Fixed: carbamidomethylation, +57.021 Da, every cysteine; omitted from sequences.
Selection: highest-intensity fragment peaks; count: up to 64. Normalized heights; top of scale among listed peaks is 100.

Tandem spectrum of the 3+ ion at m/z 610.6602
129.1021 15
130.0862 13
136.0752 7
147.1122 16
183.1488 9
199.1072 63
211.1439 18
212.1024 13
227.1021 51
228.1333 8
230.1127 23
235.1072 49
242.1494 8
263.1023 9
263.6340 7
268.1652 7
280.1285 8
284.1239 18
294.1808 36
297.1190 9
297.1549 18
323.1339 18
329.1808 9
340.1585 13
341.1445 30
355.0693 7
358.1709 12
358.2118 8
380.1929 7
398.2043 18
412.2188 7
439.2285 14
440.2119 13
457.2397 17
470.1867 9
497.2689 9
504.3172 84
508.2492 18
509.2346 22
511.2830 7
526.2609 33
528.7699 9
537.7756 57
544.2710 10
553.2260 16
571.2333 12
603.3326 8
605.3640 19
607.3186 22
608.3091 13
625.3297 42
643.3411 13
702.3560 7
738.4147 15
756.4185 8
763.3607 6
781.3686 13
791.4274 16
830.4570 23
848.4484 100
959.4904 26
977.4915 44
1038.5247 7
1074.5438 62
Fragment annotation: y1 +K = 147.1122, y2 +F = 294.1808, y4 +PL = 504.3172, y5 +T = 605.3640, y7 +GE = 791.4274, y8 +G = 848.4484, y9 +E = 977.4915, y10 +P = 1074.5438, y10++ = 537.7756, b2 +QT = 230.1127, b3 +Q = 358.1709, b4 +V = 457.2397, b5 +S = 544.2710, b6 +V = 643.3411, b7 +L = 756.4185, y1-H2O = 129.1021, y1-NH3 = 130.0862, y10-H2O++ = 528.7699, b2-H2O = 212.1024, b3-H2O = 340.1585, b3-NH3 = 341.1445, b4-H2O = 439.2285, b4-NH3 = 440.2119, b5-H2O = 526.2609, b6-H2O = 625.3297, b7-H2O = 738.4147, LP-CO internal = 183.1488, TP internal = 199.1072, LP internal = 211.1439, PE internal = 227.1021, QV internal = 228.1333, PEG internal = 284.1239, TQV internal = 329.1808, PLF internal = 358.2118, PEGGE internal = 470.1867, PEGGET internal = 571.2333
Proposed peptides:
1) QTQVSVLPEGGETPLFK	confident, 99%
PTMs: none
Elemental formula: C82H132N20O27
Precursor error: +0.9 ppm
Backbone bonds with an ion: 13 of 16
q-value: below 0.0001
Order taken from the database: Q1-T2, G11-E12, P14-L15

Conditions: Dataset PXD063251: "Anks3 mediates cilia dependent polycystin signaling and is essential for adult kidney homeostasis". This sample is of Mus musculus origin. The protease here was trypsin. Acquired on Q Exactive Plus.